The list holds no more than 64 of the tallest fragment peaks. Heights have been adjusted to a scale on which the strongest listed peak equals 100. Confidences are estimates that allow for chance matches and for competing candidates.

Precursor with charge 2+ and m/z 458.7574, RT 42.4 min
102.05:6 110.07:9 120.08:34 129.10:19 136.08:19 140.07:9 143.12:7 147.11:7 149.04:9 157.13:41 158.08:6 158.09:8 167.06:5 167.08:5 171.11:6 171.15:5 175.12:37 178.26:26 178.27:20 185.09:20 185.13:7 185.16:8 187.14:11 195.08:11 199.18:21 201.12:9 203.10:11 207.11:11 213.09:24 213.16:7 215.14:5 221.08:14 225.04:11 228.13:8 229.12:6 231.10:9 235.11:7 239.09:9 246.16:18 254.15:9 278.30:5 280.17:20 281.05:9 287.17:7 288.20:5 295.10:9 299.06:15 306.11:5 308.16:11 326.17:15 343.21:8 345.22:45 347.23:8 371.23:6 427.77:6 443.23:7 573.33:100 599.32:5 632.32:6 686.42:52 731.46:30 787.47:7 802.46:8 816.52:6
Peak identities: y5 at 573.33 | y6 at 686.42 | y3 at 345.22 | y1 at 175.12 | b2-H2O at 213.09 | y2 at 246.16 | b3-H2O at 326.17 | a2 at 203.10 | b2 at 231.10 | y1-NH3 at 158.09 | y4-NH3 at 443.23 | y7 at 787.47 | y5^2+ at 287.17 | a1 at 102.05
Putative peptide: ETLIDVAR (prob. 0.99)
Modifications: none; Intensity explained: 38%; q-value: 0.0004; Protein: Chaperonin containing TCP1 subunit 6A (CCT6A, A0A096N0R4); Position in protein: 199-206; Neutral mass: 915.500 Da; Order not fixed by the main ion series: I4-D5

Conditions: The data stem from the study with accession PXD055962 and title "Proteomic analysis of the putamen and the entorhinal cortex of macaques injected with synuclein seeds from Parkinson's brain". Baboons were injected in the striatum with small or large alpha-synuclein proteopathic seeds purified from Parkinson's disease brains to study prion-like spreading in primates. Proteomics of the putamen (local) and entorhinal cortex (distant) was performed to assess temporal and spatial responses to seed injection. Digestion of the proteins employed trypsin. Tandem mass spectra were obtained on Orbitrap Fusion Lumos by means of HCD fragmentation.